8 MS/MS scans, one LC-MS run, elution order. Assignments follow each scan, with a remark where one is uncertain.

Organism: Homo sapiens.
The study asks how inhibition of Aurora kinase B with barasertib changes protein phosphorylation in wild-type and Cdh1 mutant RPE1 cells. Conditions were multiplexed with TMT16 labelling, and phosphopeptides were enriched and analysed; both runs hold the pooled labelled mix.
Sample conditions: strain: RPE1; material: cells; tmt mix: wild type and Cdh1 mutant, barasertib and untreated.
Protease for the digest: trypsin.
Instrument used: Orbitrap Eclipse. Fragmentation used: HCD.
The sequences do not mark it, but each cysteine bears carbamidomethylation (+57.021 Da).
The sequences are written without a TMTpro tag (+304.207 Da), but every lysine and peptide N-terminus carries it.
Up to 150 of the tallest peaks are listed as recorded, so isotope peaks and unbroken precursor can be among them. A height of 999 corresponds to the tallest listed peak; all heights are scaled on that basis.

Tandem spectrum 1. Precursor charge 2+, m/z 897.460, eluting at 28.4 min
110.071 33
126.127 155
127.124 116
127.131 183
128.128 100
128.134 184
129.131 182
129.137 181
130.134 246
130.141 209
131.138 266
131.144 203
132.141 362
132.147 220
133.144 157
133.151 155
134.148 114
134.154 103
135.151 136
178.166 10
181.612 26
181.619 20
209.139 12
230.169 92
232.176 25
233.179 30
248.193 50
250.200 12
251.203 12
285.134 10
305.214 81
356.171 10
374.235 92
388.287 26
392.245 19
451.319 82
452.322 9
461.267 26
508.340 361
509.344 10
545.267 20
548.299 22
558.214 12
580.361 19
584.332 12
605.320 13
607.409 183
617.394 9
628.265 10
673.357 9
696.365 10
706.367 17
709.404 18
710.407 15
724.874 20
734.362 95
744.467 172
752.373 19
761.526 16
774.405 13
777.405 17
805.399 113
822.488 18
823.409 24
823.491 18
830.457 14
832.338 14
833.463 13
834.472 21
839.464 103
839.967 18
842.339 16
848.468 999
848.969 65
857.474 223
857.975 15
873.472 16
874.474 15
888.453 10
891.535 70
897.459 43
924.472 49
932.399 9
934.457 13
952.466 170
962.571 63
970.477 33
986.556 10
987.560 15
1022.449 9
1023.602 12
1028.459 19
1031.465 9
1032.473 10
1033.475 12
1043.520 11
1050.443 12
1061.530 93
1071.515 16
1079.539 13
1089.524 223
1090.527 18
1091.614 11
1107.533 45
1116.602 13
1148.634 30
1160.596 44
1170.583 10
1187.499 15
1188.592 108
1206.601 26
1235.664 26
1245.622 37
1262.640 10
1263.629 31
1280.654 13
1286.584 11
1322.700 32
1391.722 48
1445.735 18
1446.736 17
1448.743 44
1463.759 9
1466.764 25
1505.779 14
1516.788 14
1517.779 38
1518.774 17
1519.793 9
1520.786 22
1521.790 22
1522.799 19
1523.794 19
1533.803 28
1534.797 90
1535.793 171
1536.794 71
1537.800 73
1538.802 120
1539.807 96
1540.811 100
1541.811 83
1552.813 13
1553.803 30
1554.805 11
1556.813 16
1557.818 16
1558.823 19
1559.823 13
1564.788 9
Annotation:
451.32: y(1) +K
508.34: y(2) +G
607.41: y(3) +V
744.47: y(4) +H
891.54: y(5) +F
962.57: y(6) +A
1091.61: y(7) +E
1148.63: y(8) +G
1235.66: y(9) +S
1322.70: y(10) +S
832.34: b(5)
1050.44: b(7) +AF
1187.50: b(8) +H
461.27: b(2)-H3PO4
548.30: b(3)-H3PO4
628.27: b(3)-H2O
605.32: b(4)-H3PO4
734.36: b(5)-H3PO4
805.40: b(6)-H3PO4
952.47: b(7)-H3PO4
1089.52: b(8)-H3PO4
545.27: b(8)-H3PO4^2
1188.59: b(9)-H3PO4
1245.62: b(10)-H3PO4
1022.45: a(7)
848.47: precursor-H3PO4^2
888.45: precursor-H2O^2
897.46: precursor^2
285.13: FH internal
356.17: AFH internal
110.07: immonium H
305.21: whole tag
126.13: reporter
127.12: reporter
127.13: reporter
128.13: reporter
128.13: reporter
129.13: reporter
129.14: reporter
130.13: reporter
130.14: reporter
131.14: reporter
131.14: reporter
132.14: reporter
132.15: reporter
133.14: reporter
133.15: reporter
134.15: reporter
134.15: reporter
135.15: reporter
452.32: y(1) iso1
509.34: y(2) iso1
848.97: precursor-H3PO4^2 iso1
1090.53: b(8)-H3PO4 iso1
Best hit: S[Phospho]SSGEAFHVGK - 65%; SS[Phospho]SGEAFHVGK - 35%
These differ only in where the modification sits.

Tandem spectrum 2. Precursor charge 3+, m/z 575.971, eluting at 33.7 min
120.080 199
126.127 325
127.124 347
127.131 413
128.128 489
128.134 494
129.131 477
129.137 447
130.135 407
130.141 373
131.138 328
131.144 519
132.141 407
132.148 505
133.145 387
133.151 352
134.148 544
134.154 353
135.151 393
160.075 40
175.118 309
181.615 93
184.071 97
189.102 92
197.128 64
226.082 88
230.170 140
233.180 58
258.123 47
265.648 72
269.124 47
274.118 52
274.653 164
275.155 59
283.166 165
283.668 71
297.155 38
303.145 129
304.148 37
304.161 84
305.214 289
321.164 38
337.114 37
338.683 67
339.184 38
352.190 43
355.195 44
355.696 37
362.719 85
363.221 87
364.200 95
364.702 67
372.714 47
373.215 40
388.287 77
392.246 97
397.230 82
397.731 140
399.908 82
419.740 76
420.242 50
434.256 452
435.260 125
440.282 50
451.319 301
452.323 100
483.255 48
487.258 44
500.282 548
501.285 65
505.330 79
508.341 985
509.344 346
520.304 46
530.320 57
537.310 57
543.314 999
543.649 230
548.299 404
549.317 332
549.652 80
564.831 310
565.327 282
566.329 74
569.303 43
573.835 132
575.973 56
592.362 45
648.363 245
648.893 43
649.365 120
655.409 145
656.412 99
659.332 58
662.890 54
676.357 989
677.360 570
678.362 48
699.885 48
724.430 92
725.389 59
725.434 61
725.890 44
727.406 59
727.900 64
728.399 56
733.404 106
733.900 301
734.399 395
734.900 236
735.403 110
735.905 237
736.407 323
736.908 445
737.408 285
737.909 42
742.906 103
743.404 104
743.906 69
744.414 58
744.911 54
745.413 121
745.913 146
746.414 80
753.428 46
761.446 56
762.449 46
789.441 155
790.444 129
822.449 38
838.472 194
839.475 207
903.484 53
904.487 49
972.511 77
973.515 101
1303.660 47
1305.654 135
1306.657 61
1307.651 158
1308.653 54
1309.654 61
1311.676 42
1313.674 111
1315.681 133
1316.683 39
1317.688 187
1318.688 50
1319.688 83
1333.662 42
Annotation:
175.12: y(1) +R
548.30: b(2) +QD
676.36: b(3) +Q
789.44: b(4) +L
655.41: y(5)-H2O
753.43: y(6)-NH3
839.48: y(7)-H3PO4
659.33: b(3)-NH3
727.41: b(10)-H3PO4^2
520.30: a(2)
648.36: a(3)
761.45: a(4)
543.31: precursor-H3PO4^3
575.97: precursor^3
305.21: whole tag
126.13: reporter
127.12: reporter
127.13: reporter
128.13: reporter
128.13: reporter
129.13: reporter
129.14: reporter
130.14: reporter
130.14: reporter
131.14: reporter
131.14: reporter
132.14: reporter
132.15: reporter
133.15: reporter
133.15: reporter
134.15: reporter
134.15: reporter
135.15: reporter
543.65: precursor-H3PO4^3 iso1
649.37: a(3) iso1
656.41: y(5)-H2O iso1
677.36: b(3) iso1
678.36: b(3) iso2
762.45: a(4) iso1
790.44: b(4) iso1
Best hit: QDQLS[Phospho]PLTRQR - 60%; QDQLSPLT[Phospho]RQR - 20%
These differ only in where the modification sits.

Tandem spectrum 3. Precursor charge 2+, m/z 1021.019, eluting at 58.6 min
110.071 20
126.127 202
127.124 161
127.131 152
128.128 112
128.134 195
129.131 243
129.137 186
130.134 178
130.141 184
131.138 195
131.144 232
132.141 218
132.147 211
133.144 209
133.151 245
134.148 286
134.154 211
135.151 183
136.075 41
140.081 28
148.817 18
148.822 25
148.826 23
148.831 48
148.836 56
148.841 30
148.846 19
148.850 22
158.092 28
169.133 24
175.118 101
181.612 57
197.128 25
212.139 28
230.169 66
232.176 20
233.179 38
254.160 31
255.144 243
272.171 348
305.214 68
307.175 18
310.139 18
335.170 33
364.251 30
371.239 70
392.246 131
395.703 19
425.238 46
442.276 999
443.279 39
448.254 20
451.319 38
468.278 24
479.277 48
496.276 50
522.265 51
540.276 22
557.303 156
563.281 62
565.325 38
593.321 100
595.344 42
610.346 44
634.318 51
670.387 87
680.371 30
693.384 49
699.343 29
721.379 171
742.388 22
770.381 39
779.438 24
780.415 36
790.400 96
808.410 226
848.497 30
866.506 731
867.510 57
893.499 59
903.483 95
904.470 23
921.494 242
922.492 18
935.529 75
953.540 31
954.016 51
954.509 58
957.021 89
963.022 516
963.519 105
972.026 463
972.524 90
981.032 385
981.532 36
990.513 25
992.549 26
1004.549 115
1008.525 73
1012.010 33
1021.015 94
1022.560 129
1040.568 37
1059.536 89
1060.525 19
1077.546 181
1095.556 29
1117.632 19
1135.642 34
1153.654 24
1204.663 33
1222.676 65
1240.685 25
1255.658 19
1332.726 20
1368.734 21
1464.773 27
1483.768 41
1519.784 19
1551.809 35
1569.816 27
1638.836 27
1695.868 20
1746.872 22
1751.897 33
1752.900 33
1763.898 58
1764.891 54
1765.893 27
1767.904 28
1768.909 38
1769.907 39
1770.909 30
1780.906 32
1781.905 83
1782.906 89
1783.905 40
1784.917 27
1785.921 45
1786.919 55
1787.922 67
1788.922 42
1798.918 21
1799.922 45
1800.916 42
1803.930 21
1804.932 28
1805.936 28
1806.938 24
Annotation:
175.12: y(1) +R
272.17: y(2) +P
371.24: y(3) +V
442.28: y(4) +A
557.30: y(5) +D
670.39: y(6) +L
866.51: y(8) +PV
392.25: b(1) +S
479.28: b(2) +S
593.32: b(3) +N
721.38: b(4) +Q
808.41: b(5) +S
921.49: b(6) +I
1008.53: b(7) +S
158.09: y(1)-NH3
254.16: y(2)-H2O
255.14: y(2)-NH3
540.28: y(5)-NH3
848.50: y(8)-H2O
935.53: y(9)-H3PO4
1135.64: y(11)-H3PO4
1222.68: y(12)-H3PO4
1464.77: y(14)-H3PO4
1551.81: y(15)-H3PO4
790.40: b(5)-H2O
903.48: b(6)-H2O
904.47: b(6)-NH3
990.51: b(7)-H2O
1077.55: b(8)-H3PO4
364.25: a(1)
565.33: a(3)
693.38: a(4)
780.42: a(5)
893.50: a(6)
972.03: precursor-H3PO4^2
1012.01: precursor-H2O^2
1021.02: precursor^2
169.13: PV-CO internal
197.13: PV internal
425.24: PVLD internal
496.28: PVLDA internal
595.34: PVLDAV internal
305.21: whole tag
126.13: reporter
127.12: reporter
127.13: reporter
128.13: reporter
128.13: reporter
129.13: reporter
129.14: reporter
130.13: reporter
130.14: reporter
131.14: reporter
131.14: reporter
132.14: reporter
132.15: reporter
133.14: reporter
133.15: reporter
134.15: reporter
134.15: reporter
135.15: reporter
443.28: y(4) iso1
867.51: y(8) iso1
922.49: b(6) iso1
972.52: precursor-H3PO4^2 iso1
Best hit: SSNQSISS[Phospho]PVLDAVPR - 98%

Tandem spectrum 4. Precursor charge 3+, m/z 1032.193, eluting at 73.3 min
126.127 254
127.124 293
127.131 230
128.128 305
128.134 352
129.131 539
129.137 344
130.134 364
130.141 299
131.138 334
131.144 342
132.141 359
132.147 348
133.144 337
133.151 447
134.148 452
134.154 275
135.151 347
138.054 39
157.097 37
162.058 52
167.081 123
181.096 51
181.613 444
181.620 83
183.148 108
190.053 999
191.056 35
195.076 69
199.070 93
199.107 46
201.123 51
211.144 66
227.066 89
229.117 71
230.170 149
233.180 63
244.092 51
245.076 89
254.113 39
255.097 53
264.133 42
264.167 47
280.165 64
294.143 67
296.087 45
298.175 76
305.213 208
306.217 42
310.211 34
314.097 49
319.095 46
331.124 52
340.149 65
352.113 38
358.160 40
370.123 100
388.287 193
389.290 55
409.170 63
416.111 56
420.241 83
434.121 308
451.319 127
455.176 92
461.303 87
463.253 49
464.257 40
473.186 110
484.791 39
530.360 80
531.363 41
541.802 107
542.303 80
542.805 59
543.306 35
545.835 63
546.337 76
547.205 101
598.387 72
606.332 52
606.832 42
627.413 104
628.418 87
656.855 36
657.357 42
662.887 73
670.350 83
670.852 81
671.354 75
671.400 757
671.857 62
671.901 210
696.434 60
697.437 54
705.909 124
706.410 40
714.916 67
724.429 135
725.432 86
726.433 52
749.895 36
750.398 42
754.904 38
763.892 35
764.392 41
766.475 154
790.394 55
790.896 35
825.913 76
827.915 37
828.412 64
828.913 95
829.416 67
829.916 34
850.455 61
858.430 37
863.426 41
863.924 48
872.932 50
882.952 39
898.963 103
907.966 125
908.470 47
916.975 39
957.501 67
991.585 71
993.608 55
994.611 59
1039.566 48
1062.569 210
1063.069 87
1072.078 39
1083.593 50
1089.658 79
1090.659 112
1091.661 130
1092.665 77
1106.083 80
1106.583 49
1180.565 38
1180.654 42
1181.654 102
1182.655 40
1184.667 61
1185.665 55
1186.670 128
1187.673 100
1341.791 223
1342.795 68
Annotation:
463.25: y(4)
1089.66: y(7) +PPK
420.24: b(1) +D
541.80: b(4)^2 +KDD
670.35: b(6)^2 +QE
827.92: b(8)^2 +WE
305.21: whole tag
126.13: reporter
127.12: reporter
127.13: reporter
128.13: reporter
128.13: reporter
129.13: reporter
129.14: reporter
130.13: reporter
130.14: reporter
131.14: reporter
131.14: reporter
132.14: reporter
132.15: reporter
133.14: reporter
133.15: reporter
134.15: reporter
134.15: reporter
135.15: reporter
306.22: whole tag iso1
542.30: b(4)^2 iso1
542.81: b(4)^2 iso2
543.31: b(4)^2 iso3
670.85: b(6)^2 iso1
671.35: b(6)^2 iso2
671.86: b(6)^2 iso3
828.41: b(8)^2 iso1
828.91: b(8)^2 iso2
829.42: b(8)^2 iso3
Best hit: DKDDQEWES[Phospho]PSPPKPTVF - 25%; DKDDQEWESPS[Phospho]PPKPTVF - 20%
These differ only in where the modification sits.

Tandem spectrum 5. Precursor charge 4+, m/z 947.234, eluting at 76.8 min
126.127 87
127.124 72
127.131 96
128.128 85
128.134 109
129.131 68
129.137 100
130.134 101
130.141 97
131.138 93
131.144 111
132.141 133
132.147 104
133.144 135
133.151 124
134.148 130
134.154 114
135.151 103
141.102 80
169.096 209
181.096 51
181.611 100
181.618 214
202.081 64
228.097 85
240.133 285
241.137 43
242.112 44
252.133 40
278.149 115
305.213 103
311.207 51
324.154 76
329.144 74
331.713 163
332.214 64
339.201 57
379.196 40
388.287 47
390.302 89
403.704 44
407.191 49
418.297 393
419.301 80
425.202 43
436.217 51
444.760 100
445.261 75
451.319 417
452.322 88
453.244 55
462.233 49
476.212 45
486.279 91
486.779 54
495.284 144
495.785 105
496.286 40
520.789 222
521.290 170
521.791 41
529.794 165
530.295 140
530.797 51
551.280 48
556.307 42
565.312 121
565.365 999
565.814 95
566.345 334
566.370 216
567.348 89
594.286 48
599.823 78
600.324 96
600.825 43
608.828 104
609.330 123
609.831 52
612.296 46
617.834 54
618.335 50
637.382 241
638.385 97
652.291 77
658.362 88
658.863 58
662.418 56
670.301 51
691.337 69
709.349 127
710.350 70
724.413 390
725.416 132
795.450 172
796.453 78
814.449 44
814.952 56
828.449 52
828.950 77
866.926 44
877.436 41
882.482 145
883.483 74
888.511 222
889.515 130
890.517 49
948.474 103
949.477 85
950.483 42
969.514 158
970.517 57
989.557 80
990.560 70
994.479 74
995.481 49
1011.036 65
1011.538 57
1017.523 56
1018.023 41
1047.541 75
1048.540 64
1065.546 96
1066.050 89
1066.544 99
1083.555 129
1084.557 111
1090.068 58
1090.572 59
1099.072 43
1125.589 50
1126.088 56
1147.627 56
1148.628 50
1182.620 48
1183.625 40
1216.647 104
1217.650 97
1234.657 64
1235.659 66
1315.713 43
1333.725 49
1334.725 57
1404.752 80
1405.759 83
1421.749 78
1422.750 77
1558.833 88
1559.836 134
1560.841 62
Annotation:
451.32: y(1) +K
566.35: y(2) +D
637.38: y(3) +A
724.41: y(4) +S
795.45: y(5) +A
882.48: y(6) +S
969.51: y(7) +S
1083.56: y(8) +N
1182.62: y(9) +V
1421.75: y(12) +PAA
1065.55: y(20)^2
418.30: b(1) +I
565.37: b(2) +F
662.42: b(3) +P
888.51: b(5) +PE
989.56: b(6) +T
1147.63: b(8) +SA
1234.66: b(9) +S
1333.73: b(10) +V
1404.75: b(11) +A
1235.66: y(10)-H2O
1216.65: b(9)-H2O
1315.71: b(10)-H2O
1558.83: b(13)-H3PO4
390.30: a(1)
141.10: AP-CO internal
169.10: AP internal
202.08: NS internal
240.13: APA internal
324.15: PPE internal
339.20: PAAV internal
379.20: PPPS internal
425.20: PPET internal
453.24: PAAVN internal
551.28: PPPSTA internal
305.21: whole tag
126.13: reporter
127.12: reporter
127.13: reporter
128.13: reporter
128.13: reporter
129.13: reporter
129.14: reporter
130.13: reporter
130.14: reporter
131.14: reporter
131.14: reporter
132.14: reporter
132.15: reporter
133.14: reporter
133.15: reporter
134.15: reporter
134.15: reporter
135.15: reporter
241.14: APA internal iso1
419.30: b(1) iso1
452.32: y(1) iso1
566.37: b(2) iso1
567.35: y(2) iso1
638.39: y(3) iso1
725.42: y(4) iso1
796.45: y(5) iso1
883.48: y(6) iso1
889.52: b(5) iso1
890.52: b(5) iso2
970.52: y(7) iso1
990.56: b(6) iso1
1066.05: y(20)^2 iso1
1066.54: y(20)^2 iso2
1084.56: y(8) iso1
1148.63: b(8) iso1
1183.63: y(9) iso1
1217.65: b(9)-H2O iso1
1334.73: b(10) iso1
1405.76: b(11) iso1
1422.75: y(12) iso1
1559.84: b(13)-H3PO4 iso1
1560.84: b(13)-H3PO4 iso2
Best hit: IFPPETSASVAAT[Phospho]PPPSTASAPAAVNSSASADK - 85%

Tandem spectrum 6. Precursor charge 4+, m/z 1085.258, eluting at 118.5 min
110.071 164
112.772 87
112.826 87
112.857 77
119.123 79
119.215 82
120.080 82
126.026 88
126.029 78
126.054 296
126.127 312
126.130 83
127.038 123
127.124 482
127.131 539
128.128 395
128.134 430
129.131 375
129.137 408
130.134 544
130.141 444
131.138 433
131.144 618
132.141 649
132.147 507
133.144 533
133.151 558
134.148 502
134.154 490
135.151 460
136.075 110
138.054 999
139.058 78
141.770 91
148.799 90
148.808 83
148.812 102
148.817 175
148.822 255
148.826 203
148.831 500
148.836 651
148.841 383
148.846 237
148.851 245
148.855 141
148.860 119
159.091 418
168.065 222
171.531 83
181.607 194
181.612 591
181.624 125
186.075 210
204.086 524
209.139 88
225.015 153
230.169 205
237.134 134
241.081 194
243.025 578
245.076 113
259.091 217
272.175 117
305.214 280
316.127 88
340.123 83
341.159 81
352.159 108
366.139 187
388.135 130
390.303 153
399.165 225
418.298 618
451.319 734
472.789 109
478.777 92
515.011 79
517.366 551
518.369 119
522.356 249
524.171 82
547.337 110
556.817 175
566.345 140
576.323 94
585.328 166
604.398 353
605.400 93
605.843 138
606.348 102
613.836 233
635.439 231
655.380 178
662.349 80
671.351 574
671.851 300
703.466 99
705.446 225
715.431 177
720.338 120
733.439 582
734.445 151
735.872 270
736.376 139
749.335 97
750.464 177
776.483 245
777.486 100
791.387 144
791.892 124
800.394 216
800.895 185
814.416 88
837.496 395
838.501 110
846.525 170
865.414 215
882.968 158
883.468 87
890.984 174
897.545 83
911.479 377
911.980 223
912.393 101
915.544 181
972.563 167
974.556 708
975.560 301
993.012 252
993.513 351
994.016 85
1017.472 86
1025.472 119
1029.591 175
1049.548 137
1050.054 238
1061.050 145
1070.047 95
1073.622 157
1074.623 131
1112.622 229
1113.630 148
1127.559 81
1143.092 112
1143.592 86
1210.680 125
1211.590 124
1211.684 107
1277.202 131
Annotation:
451.32: y(1) +K
522.36: y(2) +A
635.44: y(3) +L
750.46: y(4) +D
837.50: y(5) +S
974.56: y(6) +H
1073.62: y(7) +V
1210.68: y(8) +H
605.84: y(8)^2
655.38: y(9)^2 +V
882.97: y(13)^2
911.48: y(14)^2 +G
993.01: y(15)^2 +Y
662.35: y(15)^3
1049.55: y(16)^2 +L
418.30: b(1) +L
517.37: b(2) +V
604.40: b(3) +S
733.44: b(4) +E
846.53: b(5) +L
1127.56: b(8) +S[Phospho]GG
478.78: y(6)-H2O^2
715.43: b(4)-H2O
915.54: b(6)-H3PO4
972.56: b(7)-H3PO4
1029.59: b(8)-H3PO4
390.30: a(1)
705.45: a(4)
340.12: HSD internal
341.16: GPW internal
352.16: DVH internal
388.14: EEE internal
399.17: PWD internal
110.07: immonium H
136.08: immonium Y
159.09: immonium W
305.21: whole tag
126.13: reporter
126.13: reporter
127.12: reporter
127.13: reporter
128.13: reporter
128.13: reporter
129.13: reporter
129.14: reporter
130.13: reporter
130.14: reporter
131.14: reporter
131.14: reporter
132.14: reporter
132.15: reporter
133.14: reporter
133.15: reporter
134.15: reporter
134.15: reporter
135.15: reporter
518.37: b(2) iso1
605.40: b(3) iso1
606.35: y(8)^2 iso1
734.45: b(4) iso1
838.50: y(5) iso1
883.47: y(13)^2 iso1
911.98: y(14)^2 iso1
975.56: y(6) iso1
993.51: y(15)^2 iso1
994.02: y(15)^2 iso2
1050.05: y(16)^2 iso1
1074.62: y(7) iso1
1211.68: y(8) iso1
Best hit: LVSELS[Phospho]GGT[Phospho]GGDEEEEWLYGGPWDVHVHSDLAK with an M+1 precursor - 99%

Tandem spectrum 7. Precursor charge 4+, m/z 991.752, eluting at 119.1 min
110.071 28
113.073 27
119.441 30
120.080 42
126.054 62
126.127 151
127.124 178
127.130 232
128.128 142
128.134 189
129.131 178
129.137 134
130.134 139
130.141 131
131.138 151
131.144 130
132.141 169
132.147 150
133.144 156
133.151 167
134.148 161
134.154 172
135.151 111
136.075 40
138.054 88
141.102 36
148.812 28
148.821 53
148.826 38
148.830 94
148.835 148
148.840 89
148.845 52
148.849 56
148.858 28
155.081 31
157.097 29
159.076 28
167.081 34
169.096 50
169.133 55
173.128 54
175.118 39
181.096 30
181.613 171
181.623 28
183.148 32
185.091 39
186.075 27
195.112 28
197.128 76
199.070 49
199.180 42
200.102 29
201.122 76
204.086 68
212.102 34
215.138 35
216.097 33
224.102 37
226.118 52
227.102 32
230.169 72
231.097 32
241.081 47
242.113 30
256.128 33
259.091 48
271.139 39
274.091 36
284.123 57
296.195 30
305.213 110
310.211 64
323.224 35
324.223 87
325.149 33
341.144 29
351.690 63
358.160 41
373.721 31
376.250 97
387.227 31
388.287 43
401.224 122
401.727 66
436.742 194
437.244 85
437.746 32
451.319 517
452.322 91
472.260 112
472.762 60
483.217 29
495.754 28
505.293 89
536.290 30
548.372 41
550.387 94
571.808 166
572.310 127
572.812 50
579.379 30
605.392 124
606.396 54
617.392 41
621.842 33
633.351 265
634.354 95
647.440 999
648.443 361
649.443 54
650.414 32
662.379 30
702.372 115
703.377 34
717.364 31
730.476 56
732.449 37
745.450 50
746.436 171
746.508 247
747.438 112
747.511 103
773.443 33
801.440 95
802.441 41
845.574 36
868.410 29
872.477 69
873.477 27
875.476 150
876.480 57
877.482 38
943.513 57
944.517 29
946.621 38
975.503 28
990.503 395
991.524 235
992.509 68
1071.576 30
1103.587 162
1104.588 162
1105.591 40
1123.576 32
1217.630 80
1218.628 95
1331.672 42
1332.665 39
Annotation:
451.32: y(1) +K
550.39: y(2) +V
647.44: y(3) +P
324.22: y(3)^2
746.51: y(4) +V
845.57: y(5) +V
946.62: y(6) +T
376.25: b(1) +A
505.29: b(2) +E
633.35: b(3) +Q
746.44: b(4) +I
875.48: b(5) +E
1103.59: b(7) +DI
1217.63: b(8) +N
1331.67: b(9) +N
296.20: VVP internal
358.16: IED internal
305.21: whole tag
126.13: reporter
127.12: reporter
127.13: reporter
128.13: reporter
128.13: reporter
129.13: reporter
129.14: reporter
130.13: reporter
130.14: reporter
131.14: reporter
131.14: reporter
132.14: reporter
132.15: reporter
133.14: reporter
133.15: reporter
134.15: reporter
134.15: reporter
135.15: reporter
452.32: y(1) iso1
634.35: b(3) iso1
648.44: y(3) iso1
649.44: y(3) iso2
747.44: b(4) iso1
747.51: y(4) iso1
876.48: b(5) iso1
877.48: b(5) iso2
1104.59: b(7) iso1
1105.59: b(7) iso2
1218.63: b(8) iso1
1332.67: b(9) iso1
Best hit: AEQIEDINNTGTESASEEGDDS[Phospho]LLITVVPVK with an M+2 precursor - 25%; AEQIEDINNTGTESAS[Phospho]EEGDDSLLITVVPVK with an M+2 precursor - 20%; AEQIEDINNTGTES[Phospho]ASEEGDDSLLITVVPVK with an M+2 precursor - 20%; AEQIEDINNT[Phospho]GTESASEEGDDSLLITVVPVK with an M+2 precursor - 10%
These differ only in where the modification sits.

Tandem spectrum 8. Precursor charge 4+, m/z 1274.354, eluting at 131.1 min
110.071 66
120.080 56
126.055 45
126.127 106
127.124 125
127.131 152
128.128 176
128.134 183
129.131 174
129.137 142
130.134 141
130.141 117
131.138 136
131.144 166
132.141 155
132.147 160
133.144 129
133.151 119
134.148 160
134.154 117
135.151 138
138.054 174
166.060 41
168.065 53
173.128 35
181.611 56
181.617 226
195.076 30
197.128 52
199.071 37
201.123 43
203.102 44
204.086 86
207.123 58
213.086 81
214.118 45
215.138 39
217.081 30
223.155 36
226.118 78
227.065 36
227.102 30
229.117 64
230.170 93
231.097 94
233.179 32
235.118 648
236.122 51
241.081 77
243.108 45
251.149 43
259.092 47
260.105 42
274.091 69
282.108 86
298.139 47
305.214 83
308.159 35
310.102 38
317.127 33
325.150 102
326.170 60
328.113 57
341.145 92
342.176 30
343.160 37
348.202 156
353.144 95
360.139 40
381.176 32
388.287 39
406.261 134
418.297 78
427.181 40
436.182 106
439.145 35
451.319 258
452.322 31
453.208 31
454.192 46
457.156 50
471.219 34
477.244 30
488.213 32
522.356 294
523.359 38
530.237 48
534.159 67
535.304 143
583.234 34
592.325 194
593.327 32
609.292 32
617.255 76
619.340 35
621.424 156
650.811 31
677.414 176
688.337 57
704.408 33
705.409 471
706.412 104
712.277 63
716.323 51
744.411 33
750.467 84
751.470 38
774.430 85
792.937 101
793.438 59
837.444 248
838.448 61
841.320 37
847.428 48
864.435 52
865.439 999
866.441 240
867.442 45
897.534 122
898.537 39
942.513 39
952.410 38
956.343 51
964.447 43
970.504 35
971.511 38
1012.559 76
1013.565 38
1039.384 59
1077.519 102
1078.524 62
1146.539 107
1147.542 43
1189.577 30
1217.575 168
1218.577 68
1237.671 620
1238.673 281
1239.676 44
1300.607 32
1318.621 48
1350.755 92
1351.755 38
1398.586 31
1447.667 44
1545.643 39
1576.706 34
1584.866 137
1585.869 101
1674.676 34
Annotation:
451.32: y(1) +K
522.36: y(2) +A
621.42: y(3) +V
750.47: y(4) +E
897.53: y(5) +F
1012.56: y(6) +D
1237.67: y(8) +PQ
619.34: y(8)^2
1350.76: y(9) +L
744.41: y(10)^2 +H
1584.87: y(11) +P
792.94: y(11)^2
406.26: b(1) +T
535.30: b(2) +E
592.33: b(3) +G
705.41: b(4) +L
865.44: b(5) +C
1077.52: b(7) +PD
1545.64: b(11)
1674.68: b(12) +E
847.43: b(5)-H2O
1146.54: b(8)-H3PO4
1217.58: b(9)-H3PO4
1318.62: b(10)-H3PO4
1398.59: b(10)-H2O
1447.67: b(11)-H3PO4
1576.71: b(12)-H3PO4
677.41: a(4)
837.44: a(5)
173.13: TV-CO internal
197.13: LT-H2O internal
199.07: DT-H2O internal
201.12: TV internal
203.10: TE-CO internal
207.12: PH-CO internal
213.09: PD internal
214.12: NV internal
215.14: LT internal
217.08: DT internal
223.16: HL-CO internal
226.12: PQ internal
229.12: VE internal
231.10: TE internal
235.12: PH internal
241.08: EE-H2O internal
243.11: QN internal
251.15: HL internal
259.09: EE internal
260.11: MQ internal
317.13: GMQ internal
325.15: NVE-H2O internal
341.15: PQD internal
342.18: QNV internal
343.16: NVE internal
348.20: IPH internal
360.14: TEE internal
471.22: QNVE internal
477.24: EIPH internal
488.21: PQDF internal
617.26: PQDFE internal
688.34: PHLPQD internal
716.32: PQDFEV internal
110.07: immonium H
120.08: immonium F
305.21: whole tag
126.13: reporter
127.12: reporter
127.13: reporter
128.13: reporter
128.13: reporter
129.13: reporter
129.14: reporter
130.13: reporter
130.14: reporter
131.14: reporter
131.14: reporter
132.14: reporter
132.15: reporter
133.14: reporter
133.15: reporter
134.15: reporter
134.15: reporter
135.15: reporter
236.12: PH internal iso1
452.32: y(1) iso1
523.36: y(2) iso1
593.33: b(3) iso1
706.41: b(4) iso1
751.47: y(4) iso1
793.44: y(11)^2 iso1
838.45: a(5) iso1
866.44: b(5) iso1
867.44: b(5) iso2
898.54: y(5) iso1
1013.57: y(6) iso1
1078.52: b(7) iso1
1147.54: b(8)-H3PO4 iso1
1218.58: b(9)-H3PO4 iso1
1238.67: y(8) iso1
1239.68: y(8) iso2
1351.76: y(9) iso1
1585.87: y(11) iso1
Best hit: TEGLCPDS[Phospho]ATEEEDTVELTEFGMQNVEIPHLPQDFEVAK with an M+1 precursor - 90%; TEGLCPDSAT[Phospho]EEEDTVELTEFGMQNVEIPHLPQDFEVAK with an M+1 precursor - 5%
These differ only in where the modification sits.